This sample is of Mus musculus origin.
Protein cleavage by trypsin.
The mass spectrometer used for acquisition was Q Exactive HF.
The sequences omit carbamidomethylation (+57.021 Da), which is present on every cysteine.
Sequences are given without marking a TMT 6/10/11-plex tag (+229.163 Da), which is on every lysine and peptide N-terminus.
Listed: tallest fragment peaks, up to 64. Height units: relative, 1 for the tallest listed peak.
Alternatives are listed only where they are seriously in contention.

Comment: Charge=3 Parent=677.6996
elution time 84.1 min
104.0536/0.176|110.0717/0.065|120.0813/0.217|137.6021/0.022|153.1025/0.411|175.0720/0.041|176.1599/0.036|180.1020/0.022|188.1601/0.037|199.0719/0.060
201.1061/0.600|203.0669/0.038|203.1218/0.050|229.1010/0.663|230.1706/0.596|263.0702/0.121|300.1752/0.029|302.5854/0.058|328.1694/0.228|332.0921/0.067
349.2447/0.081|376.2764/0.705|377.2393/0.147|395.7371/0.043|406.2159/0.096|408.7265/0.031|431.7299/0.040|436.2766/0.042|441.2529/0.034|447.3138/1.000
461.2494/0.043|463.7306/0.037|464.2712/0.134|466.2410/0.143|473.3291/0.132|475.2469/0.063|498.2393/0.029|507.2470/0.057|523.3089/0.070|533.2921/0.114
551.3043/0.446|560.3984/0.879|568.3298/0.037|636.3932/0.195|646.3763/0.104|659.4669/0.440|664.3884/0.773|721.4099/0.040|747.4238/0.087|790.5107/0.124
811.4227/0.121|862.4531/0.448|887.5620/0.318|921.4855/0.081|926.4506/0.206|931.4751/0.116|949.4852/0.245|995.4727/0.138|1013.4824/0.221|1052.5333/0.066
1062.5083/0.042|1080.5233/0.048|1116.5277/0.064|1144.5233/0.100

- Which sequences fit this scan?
  * FSSLM(ox)DSMPMVLAK - 99%

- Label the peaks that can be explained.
  y2 447.3138, y3 560.3984, b4 664.3884, y1 376.2764, MP internal 229.1010, MP-CO internal 201.1061, intact tag 230.1706, b6-CH4SO 862.4531, b3 551.3043, y4 659.4669, y6 887.5620, b7-CH4SO 949.4852, PMV internal 328.1694, b7 1013.4824, imm F 120.0813, b6 926.4506, a4 636.3932, imm M 104.0536, b1 377.2393, b7-H2O 995.4727, b2 464.2712, y5 790.5107, b5 811.4227, M(ox)D internal 263.0702, b3-H2O 533.2921, b4-H2O 646.3763, b8 1144.5233, b5-CH4SO 747.4238, a1 349.2447, a3 523.3089, a8 1116.5277, b8-CH4SO 1080.5233, a2 436.2766, SS internal 175.0720, DS internal 203.0669, PMVL internal 441.2529